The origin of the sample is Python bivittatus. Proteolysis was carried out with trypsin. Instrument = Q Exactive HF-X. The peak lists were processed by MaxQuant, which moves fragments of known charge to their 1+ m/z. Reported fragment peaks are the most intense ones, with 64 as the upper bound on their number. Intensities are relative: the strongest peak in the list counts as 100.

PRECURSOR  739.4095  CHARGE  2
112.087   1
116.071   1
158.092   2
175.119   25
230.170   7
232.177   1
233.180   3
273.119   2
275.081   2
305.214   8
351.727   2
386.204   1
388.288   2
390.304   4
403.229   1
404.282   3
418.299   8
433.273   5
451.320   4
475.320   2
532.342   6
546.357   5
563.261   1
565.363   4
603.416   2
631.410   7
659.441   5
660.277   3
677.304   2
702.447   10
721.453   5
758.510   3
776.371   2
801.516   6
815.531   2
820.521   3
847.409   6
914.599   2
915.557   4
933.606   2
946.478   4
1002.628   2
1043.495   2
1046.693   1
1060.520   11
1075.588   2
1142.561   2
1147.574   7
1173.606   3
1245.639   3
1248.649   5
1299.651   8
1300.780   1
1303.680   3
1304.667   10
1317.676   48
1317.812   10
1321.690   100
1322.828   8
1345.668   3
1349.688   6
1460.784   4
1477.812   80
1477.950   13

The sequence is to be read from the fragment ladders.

A precursor at m/z 739.4095 with charge 2+ means a neutral mass of 1476.804 Da.

The y series is read from the C-terminus and starts from water plus a proton (19.018):
y1 175.119: +156.101 = R
y3 403.229: +228.110 = possibly D + L/I, or E + V, or M + P (order not shown)
y4 563.261: +160.032 = C(+57.02)
y5 677.304: +114.043 = N
y6 776.371: +99.067 = V
y7 847.409: +71.038 = A
y8 946.478: +99.069 = V
y9 1060.520: +114.042 = N
Whole peptide (MH+) minus the last y ion: 417.29 = L/I with the terminal +304.21

b series, N-terminal end first, starting from the mass of a proton (1.007):
b1 418.299: +417.292 = L/I with the terminal +304.21
b2 532.342: +114.043 = N
b3 631.410: +99.068 = V
b4 702.447: +71.037 = A
b5 801.516: +99.069 = V
b6 915.557: +114.041 = N
b7 1075.588: +160.031 = C(+57.02)
Subtracting water and the last b ion from MH+: 384.21 = a stretch of undetermined residues

Sequence with mass gaps: (+304.21)-LNVAVNC(+57.02)[228.110]R. L stands for leucine or isoleucine, which have the same mass.

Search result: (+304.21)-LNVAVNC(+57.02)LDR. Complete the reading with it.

- LD: calculated 228.111, observed 228.110
Whole peptide: calculated 1476.804 Da, measured 1476.804.

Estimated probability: 99%
Peak labels:
  112.087 immonium R-NH3
  158.092 y1-NH3
  175.119 y1
  273.119 y2-NH3
  305.214 cleaved tag
  386.204 y3-NH3
  390.304 a1
  403.229 y3
  418.299 b1
  532.342 b2
  563.261 y4
  603.416 a3
  631.410 b3
  660.277 y5-NH3
  677.304 y5
  702.447 b4
  776.371 y6
  801.516 b5
  847.409 y7
  915.557 b6
  946.478 y8
  1043.495 y9-NH3
  1060.520 y9
  1075.588 b7
  1477.812 parent